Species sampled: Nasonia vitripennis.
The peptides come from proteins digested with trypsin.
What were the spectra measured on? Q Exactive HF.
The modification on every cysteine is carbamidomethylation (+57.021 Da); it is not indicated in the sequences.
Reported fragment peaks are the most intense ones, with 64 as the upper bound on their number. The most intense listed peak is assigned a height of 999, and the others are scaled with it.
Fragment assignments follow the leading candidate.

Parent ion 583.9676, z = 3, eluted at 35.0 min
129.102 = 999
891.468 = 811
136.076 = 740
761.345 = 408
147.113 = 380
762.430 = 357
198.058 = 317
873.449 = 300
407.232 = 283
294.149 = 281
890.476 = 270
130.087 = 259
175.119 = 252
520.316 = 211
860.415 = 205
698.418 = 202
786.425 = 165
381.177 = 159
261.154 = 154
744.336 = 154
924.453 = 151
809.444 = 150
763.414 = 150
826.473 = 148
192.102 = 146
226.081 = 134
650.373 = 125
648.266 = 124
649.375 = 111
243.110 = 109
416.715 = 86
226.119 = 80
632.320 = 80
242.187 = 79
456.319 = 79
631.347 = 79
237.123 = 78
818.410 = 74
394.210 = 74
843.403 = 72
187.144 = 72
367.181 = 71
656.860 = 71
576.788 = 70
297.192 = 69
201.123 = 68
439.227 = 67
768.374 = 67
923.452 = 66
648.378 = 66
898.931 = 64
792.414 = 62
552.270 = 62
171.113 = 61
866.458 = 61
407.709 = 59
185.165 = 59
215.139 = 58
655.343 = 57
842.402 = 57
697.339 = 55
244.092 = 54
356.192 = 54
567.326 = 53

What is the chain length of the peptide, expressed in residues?
14 residues long.

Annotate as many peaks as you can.
147.113 → y1 +K
294.149 → y2 +M(+15.99)
407.232 → y3 +L
520.316 → y4 +L
648.378 → y5 +Q
890.476 → y7 +QN
242.187 → b2 +LK
761.345 → b6
381.177 → b6++
860.415 → b7 +V
129.102 → y1-H2O
130.087 → y1-NH3
456.319 → y4-CH4SO
631.347 → y5-NH3
698.418 → y6-CH4SO
826.473 → y7-CH4SO
873.449 → y7-NH3
842.402 → b7-H2O
843.403 → b7-NH3
356.192 → int. NQL

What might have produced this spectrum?
  LKEM(+15.99)NEVQNQLLM(+15.99)K [almost certain]

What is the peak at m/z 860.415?
m/z 860.415 is labelled b7, which refers to the first 7 residues (LKEMNEV), charge 1+.

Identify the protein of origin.
Uncharacterized protein (A0A7M7Q8T5), residues 490 to 503; number of other genes with the same peptide: 2.

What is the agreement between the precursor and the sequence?
Against the calculated m/z of 583.9673, the error is +0.5 ppm.

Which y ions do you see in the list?
y1, y2, y3, y4, y5 and y7.